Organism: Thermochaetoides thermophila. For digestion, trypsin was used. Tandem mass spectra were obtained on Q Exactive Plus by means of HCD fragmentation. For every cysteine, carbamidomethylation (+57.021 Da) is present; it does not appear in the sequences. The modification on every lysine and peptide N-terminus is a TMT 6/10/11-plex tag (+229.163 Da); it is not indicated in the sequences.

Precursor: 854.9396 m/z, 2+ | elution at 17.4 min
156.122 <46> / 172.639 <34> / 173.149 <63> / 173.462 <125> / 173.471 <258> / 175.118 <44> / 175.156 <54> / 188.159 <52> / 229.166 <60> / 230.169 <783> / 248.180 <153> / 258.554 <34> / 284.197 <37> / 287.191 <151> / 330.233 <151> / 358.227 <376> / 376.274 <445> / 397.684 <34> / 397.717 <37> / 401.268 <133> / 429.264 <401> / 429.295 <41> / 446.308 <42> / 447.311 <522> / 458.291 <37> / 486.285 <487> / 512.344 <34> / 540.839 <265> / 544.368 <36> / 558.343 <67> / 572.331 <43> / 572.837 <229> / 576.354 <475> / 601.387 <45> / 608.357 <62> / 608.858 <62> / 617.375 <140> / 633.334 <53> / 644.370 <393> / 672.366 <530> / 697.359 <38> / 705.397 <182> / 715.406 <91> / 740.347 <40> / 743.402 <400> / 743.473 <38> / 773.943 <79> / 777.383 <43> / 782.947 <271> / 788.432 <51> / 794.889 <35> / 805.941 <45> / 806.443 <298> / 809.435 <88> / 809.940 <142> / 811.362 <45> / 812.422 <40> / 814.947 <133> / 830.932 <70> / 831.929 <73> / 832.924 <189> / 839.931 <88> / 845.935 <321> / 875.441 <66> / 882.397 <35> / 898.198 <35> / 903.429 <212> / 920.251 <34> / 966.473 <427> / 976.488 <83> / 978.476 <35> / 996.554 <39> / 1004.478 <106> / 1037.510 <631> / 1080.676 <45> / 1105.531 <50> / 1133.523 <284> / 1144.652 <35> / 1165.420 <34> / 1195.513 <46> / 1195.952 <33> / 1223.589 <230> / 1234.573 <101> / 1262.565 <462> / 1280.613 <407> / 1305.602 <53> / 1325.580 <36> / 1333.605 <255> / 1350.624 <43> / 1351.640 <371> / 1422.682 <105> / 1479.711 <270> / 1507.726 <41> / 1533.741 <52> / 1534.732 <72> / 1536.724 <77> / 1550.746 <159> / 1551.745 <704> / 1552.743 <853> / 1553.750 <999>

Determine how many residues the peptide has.
A total of 12 residues.

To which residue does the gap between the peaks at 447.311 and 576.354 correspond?
A difference of 129.043 is observed; it matches glutamate (E), residue mass 129.043.

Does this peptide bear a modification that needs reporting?
Negative.

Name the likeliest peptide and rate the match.
GAAGWACTEEAK
Reliability: 99%

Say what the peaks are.
* 230.17 = cleaved tag
* 287.19 = b1
* 330.23 = a2
* 358.23 = b2
* 376.27 = y1
* 401.27 = a3
* 429.26 = b3
* 447.31 = y2
* 458.29 = a4
* 486.29 = b4
* 558.34 = y3-H2O
* 576.35 = y3
* 644.37 = a5
* 672.37 = b5
* 705.40 = y4
* 715.41 = a6
* 743.40 = b6
* 788.43 = y5-H2O
* 806.44 = y5
* 845.94 = precursor-H2O++
* 875.44 = a7
* 903.43 = b7
* 966.47 = y6
* 976.49 = a8
* 1004.48 = b8
* 1037.51 = y7
* 1105.53 = a9
* 1133.52 = b9
* 1223.59 = y8
* 1234.57 = a10
* 1262.57 = b10
* 1280.61 = y9
* 1305.60 = a11
* 1333.61 = b11
* 1351.64 = y10
* 1422.68 = y11

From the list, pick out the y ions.
y1, y2, y3, y4, y5, y6, y7, y8, y9, y10 and y11.

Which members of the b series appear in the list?
b1, b2, b3, b4, b5, b6, b7, b8, b9, b10 and b11.